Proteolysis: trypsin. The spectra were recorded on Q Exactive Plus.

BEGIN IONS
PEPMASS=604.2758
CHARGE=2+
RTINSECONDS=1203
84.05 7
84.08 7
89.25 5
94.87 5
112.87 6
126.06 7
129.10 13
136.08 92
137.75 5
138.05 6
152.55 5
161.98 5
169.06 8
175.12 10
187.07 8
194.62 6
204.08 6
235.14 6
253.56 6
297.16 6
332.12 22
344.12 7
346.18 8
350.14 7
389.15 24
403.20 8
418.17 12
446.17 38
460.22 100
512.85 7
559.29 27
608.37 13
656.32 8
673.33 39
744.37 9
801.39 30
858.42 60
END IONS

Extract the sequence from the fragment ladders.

Charge 2+ and m/z 604.2758 put the neutral mass of the precursor at 1206.537 Da.

From the C-terminus, the y series, with water plus one proton (19.018) as its origin:
y1 175.12: +156.10 = R
y3 346.18: +171.06 = tentatively G + N, order unknown
y4 403.20: +57.02 = G
y5 460.22: +57.02 = G
y6 559.29: +99.07 = V
y7 673.33: +114.04 = N
y8 744.37: +71.04 = A
y9 801.39: +57.02 = G
y10 858.42: +57.03 = G
Step from the final y ion to the whole peptide (MH+): 349.12 = tentatively W + Y, order unknown

Stepping through the b ions from the N-terminus, beginning from a proton (1.007):
b? 187.07: +186.06 = tentatively W, or A + D, or E + G, order unknown
b? 350.14: +163.07 = Y

Result: [186.06 Da]YGGANVGG[171.06 Da]R, incomplete where a mass is shown.

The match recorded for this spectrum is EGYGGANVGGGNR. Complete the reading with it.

186.06 Da is EG, whose residues add up to 186.064.
171.06 Da is GN, whose residues add up to 171.064.
The peptide's calculated mass is 1206.538 Da.

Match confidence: 99%
What each peak is:
| m/z | ion |
|---|---|
| 84.05 | E-H2O immonium |
| 136.08 | Y immonium |
| 169.06 | b2-H2O |
| 175.12 | y1 |
| 187.07 | b2 |
| 332.12 | b3-H2O |
| 346.18 | y3 |
| 350.14 | b3 |
| 389.15 | b4-H2O |
| 403.20 | y4 |
| 446.17 | b5-H2O |
| 460.22 | y5 |
| 559.29 | y6 |
| 656.32 | y7-NH3 |
| 673.33 | y7 |
| 744.37 | y8 |
| 801.39 | y9 |
| 858.42 | y10 |